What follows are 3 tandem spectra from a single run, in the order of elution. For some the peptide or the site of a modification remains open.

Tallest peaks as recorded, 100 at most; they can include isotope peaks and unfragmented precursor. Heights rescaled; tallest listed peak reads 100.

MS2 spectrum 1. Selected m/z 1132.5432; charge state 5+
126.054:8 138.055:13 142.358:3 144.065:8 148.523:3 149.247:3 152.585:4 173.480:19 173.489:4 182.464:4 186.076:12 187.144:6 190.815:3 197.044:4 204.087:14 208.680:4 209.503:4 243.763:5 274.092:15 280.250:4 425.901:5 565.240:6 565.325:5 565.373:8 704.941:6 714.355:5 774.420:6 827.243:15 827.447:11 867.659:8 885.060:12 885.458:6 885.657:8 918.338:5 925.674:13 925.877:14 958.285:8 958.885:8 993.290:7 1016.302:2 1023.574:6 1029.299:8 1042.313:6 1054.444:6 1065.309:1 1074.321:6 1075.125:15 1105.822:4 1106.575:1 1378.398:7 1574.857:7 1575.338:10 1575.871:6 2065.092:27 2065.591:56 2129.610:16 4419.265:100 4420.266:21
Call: no reliable match

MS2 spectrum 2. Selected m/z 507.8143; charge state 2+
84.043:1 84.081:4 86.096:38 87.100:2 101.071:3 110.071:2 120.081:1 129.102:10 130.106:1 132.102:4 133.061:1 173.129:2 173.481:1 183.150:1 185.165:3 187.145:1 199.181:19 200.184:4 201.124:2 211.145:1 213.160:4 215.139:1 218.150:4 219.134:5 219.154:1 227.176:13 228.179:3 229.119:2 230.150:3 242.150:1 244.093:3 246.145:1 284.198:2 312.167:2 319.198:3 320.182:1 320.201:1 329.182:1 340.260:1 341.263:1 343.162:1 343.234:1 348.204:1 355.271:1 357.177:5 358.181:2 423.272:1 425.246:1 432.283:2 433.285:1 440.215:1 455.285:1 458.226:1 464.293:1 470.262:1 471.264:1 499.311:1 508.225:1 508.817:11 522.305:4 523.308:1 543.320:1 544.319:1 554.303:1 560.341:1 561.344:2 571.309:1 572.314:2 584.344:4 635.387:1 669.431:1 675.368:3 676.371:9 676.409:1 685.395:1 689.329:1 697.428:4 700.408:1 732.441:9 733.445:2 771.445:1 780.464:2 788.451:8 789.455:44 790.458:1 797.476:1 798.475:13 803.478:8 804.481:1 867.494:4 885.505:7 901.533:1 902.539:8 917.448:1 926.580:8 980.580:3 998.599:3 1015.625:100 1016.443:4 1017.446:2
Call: unassigned
A peptide near this m/z would explain some peaks: VLAPLPLHGV (2+), giving 213.160 b2 | 284.198 b3 | 312.167 y3 | 522.305 y5 | 635.387 y6 | 732.441 y7 | 803.478 y8

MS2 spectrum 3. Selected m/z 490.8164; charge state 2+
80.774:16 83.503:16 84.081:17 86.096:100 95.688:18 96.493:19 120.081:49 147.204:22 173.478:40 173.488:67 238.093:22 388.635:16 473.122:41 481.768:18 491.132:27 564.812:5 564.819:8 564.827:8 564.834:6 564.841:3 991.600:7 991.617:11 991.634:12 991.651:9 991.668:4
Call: no peptide assigned

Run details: Sample species: Homo sapiens. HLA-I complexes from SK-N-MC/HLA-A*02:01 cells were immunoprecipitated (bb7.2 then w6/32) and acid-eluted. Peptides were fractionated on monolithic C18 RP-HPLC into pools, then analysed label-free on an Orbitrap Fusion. Conditions of this sample: run type: fraction series; strain: SK-N-MC expressing HLA-A*02:01; material: cells; health: Ewing sarcoma; treatment: untreated; extract: HLA class I peptides (bb7.2 immunoprecipitation); fraction: 5. These peptides were analyzed without prior protease digestion. Run on Orbitrap Fusion.